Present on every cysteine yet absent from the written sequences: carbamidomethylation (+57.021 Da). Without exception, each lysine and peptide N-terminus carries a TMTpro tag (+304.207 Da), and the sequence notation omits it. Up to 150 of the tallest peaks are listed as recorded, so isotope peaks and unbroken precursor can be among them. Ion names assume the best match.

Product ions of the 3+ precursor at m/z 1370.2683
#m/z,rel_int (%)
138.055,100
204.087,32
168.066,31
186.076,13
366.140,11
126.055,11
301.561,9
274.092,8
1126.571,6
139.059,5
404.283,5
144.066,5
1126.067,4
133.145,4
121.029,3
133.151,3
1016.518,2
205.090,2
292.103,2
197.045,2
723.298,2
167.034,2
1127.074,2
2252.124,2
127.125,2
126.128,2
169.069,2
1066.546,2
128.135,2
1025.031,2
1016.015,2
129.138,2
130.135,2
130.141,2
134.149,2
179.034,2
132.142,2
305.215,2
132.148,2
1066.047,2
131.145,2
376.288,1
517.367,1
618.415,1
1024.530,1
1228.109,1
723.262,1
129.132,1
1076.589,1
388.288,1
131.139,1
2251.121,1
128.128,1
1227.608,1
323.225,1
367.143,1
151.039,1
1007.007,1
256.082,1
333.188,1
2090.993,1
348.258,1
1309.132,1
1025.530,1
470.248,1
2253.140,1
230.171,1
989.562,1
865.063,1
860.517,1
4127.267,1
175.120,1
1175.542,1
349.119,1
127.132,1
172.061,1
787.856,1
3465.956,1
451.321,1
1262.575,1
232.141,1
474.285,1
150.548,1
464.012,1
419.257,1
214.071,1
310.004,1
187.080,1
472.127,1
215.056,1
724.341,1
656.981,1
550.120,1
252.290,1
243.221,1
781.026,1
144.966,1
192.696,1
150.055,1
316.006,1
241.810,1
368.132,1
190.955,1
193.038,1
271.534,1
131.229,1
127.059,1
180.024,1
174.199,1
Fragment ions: HexNAc fragment = 138.055, HexNAc = 204.087, HexNAc-2H2O = 168.066, HexNAc-H2O = 186.076, HexHexNAc = 366.140, Y1(2+) iso1 = 1126.571, HexNAc fragment iso1 = 139.059, b_1 = 404.283, HexNAc fragment = 144.066, Y1(2+) = 1126.067, tag reporter = 133.145, tag reporter = 133.151, HexNAc iso1 = 205.090, Y1(2+) iso2 = 1127.074, Y1 iso1 = 2252.124, tag reporter = 127.125, tag reporter = 126.128, HexNAc-2H2O iso1 = 169.069, tag reporter = 128.135, Y0(2+) iso1 = 1025.031, tag reporter = 129.138, tag reporter = 130.135, tag reporter = 130.141, tag reporter = 134.149, tag reporter = 132.142, cleaved tag = 305.215, tag reporter = 132.148, tag reporter = 131.145, a_1 = 376.288, b_2 = 517.367, b_3 = 618.415, Y0(2+) = 1024.530, Y2(2+) iso1 = 1228.109, tag reporter = 129.132, b_7 = 1076.589, tag reporter = 131.139, Y1 = 2251.121, tag reporter = 128.128, Y2(2+) = 1227.608, HexHexNAc iso1 = 367.143, y_3 = 333.188, Y0(2+) iso2 = 1025.530, Y1 iso2 = 2253.140, tag reporter = 127.132, HexNAc-H2O iso1 = 187.080
Match: VLTNQESPYQNHTGR with an N-glycan of about 2061 Da, composition not settled, probability 90%
Neutral mass: 4107.783 Da

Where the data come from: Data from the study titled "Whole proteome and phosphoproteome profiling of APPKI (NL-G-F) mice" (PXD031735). Species: Mus musculus. Sample conditions: material: brain. Protein digestion was performed with trypsin. Instrument used: Q Exactive HF. Fragmentation used: HCD.